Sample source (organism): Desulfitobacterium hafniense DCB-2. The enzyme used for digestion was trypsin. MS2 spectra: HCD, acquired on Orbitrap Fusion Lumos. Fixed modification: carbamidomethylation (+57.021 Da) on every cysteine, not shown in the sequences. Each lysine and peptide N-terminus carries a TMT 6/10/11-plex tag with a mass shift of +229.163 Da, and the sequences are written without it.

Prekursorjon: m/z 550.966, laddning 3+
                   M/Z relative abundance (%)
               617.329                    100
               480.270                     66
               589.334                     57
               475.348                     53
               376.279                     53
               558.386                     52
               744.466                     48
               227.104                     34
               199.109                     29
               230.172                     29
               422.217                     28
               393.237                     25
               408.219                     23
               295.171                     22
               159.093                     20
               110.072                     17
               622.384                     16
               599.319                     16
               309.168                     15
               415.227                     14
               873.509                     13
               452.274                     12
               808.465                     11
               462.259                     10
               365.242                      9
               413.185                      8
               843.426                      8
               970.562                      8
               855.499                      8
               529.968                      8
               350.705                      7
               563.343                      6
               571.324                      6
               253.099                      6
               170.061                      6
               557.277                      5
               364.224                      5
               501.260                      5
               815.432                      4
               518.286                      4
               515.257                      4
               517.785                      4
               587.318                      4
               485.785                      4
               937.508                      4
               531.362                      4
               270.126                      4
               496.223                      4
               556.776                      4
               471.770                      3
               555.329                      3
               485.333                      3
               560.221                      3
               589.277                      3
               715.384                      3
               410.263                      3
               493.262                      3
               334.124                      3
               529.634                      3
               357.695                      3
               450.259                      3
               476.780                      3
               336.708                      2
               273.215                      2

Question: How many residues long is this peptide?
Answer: Length: 9 residues.

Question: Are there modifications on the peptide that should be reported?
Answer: Yes, it carries oxidation on M7.

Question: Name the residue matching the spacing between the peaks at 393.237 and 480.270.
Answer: Peak-to-peak difference 87.033; matches serine (S), residue mass 87.032.

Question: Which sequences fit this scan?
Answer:
1. YSHPEWM(ox)VK, firm

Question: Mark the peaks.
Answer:
immonium H: 110.072
immonium W: 159.093
int(PE-CO): 199.109
int(PE): 227.104
tag ion: 230.172
b3++: 309.168
int(WM(ox)): 334.124
b4++: 357.695
a1: 365.242
y1: 376.279
b1: 393.237
int(PEW): 413.185
b5++: 422.217
a2: 452.274
b2-H2O: 462.259
y2: 475.348
b2: 480.270
y6-CH4SO++: 485.785
b6++: 515.257
y6++: 517.785
y6++ 13C: 518.286
precursor-CH4SO+++: 529.634
y3-CH4SO: 558.386
int(PEWM(ox)): 560.221
a3: 589.334
b3-H2O: 599.319
b3: 617.329
y3: 622.384
y4-CH4SO: 744.466
y4: 808.465
a5: 815.432
b5: 843.426
y5-CH4SO: 873.509
y5: 937.508
y6-CH4SO: 970.562

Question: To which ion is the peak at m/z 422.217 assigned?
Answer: At m/z 422.217 the ion is b5++, which denotes the first 5 residues (YSHPE), charge 2+.

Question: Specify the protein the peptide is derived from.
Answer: 16S rRNA (cytosine(967)-C(5))-methyltransferase (Dhaf_3851, B8FS79), residues 149 to 157.

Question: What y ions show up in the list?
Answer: y1, y2, y3, y4, y5 and y6.